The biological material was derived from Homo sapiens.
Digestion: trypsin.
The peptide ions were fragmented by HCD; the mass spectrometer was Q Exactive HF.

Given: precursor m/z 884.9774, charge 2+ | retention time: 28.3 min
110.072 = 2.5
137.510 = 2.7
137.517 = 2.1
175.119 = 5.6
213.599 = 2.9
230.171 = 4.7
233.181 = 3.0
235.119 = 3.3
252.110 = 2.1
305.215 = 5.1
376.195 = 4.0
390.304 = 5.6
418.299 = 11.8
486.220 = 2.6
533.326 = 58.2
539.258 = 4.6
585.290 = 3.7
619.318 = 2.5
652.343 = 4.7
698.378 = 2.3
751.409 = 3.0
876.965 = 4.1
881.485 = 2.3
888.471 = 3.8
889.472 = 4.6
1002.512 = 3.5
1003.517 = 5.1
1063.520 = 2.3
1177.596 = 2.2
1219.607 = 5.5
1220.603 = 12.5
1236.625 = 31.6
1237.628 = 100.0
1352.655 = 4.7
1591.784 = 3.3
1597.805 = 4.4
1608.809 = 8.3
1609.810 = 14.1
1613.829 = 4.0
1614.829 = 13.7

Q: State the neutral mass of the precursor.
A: 1767.940 Da. Working: subtract the proton mass 1.00728 from the m/z, then multiply by 2.

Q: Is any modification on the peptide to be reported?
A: Yes, report a TMTpro tag on the N-terminus.

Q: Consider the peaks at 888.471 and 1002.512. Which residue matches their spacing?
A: Subtraction gives 114.041, which matches the residue mass of asparagine (N) (114.043).

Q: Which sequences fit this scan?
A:
- (tmtpro)-LDPHNHVLYSNR - 99%

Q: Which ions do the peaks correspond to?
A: y1 (175.119), y3 (376.195), y4 (539.258), y5 (652.343), y6 (751.409), y7 (888.471), y8 (1002.512), y10 (1236.625), b1 (418.299), b2 (533.326), b5 (881.485), y10-NH3 (1219.607), a1 (390.304), internal PHNH (486.220), internal PHNHV (585.290), internal PHNHVL (698.378), immonium H (110.072), intact tag (305.215)

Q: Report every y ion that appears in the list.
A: y1, y3, y4, y5, y6, y7, y8 and y10.